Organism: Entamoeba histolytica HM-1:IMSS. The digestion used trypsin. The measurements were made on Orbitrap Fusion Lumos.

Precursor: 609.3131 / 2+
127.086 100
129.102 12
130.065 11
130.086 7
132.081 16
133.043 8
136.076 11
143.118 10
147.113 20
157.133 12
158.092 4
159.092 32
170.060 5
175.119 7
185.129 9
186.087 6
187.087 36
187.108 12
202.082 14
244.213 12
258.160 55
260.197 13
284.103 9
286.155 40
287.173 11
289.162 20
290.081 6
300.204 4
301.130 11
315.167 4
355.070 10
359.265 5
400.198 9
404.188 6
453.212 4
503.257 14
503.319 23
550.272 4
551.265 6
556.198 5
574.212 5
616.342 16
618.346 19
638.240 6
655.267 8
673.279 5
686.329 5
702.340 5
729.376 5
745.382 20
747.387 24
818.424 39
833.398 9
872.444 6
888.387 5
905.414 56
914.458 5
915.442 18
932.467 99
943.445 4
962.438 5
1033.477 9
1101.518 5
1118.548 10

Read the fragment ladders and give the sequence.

Neutral mass 1216.612 Da (precursor m/z 609.3131, 2+).

y fragments, read from the C-terminus, starting with one water and one proton (19.018):
y1 147.113: +128.095 = K
y2 260.197: +113.084 = L/I
y3 359.265: +99.068 = V
y5 503.319: +144.054 = possibly G + S
y6 618.346: +115.027 = D
y7 747.387: +129.041 = E
y8 818.424: +71.037 = A
y9 932.467: +114.043 = N
y10 1118.548: +186.081 = W
Delta mass, final y ion to intact peptide (MH+): 99.07 = V

b series, read from the N-terminus, beginning at a proton (1.007):
b2 286.155: +285.148 = possibly E + R, or V + W
b3 400.198: +114.043 = N

These steps get as far as VWNAED[gap 144.054]VLK, leaving the gaps open. L stands for leucine or isoleucine, which have the same mass.

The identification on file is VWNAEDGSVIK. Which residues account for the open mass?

GS accounts for the 144.054 gap (calc. 144.053).
Peptide mass: 1216.609 Da (calculated).

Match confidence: 99%
Labelled peaks: y1-H2O = 129.102 | y1-NH3 = 130.086 | y1 = 147.113 | NA-CO internal = 158.092 | immonium W = 159.092 | NA internal = 186.087 | SV internal = 187.108 | a2 = 258.160 | y2 = 260.197 | b2 = 286.155 | WN internal = 301.130 | y3 = 359.265 | b3 = 400.198 | y5 = 503.319 | y10-NH3++ = 551.265 | y6 = 618.346 | y7-H2O = 729.376 | y7 = 747.387 | y8 = 818.424 | y9-H2O = 914.458 | y9-NH3 = 915.442 | y9 = 932.467 | y10-NH3 = 1101.518 | y10 = 1118.548
Further peaks fit a co-eluting peptide: SGGIC(cam)EIVDNR/2 at m/z 610.29, with y1 = 175.119 | b3 = 202.082 | y2 = 289.162 | b4 = 315.167 | y3 = 404.188 | y4 = 503.257 | y5 = 616.342 | y6 = 745.382 | y7 = 905.414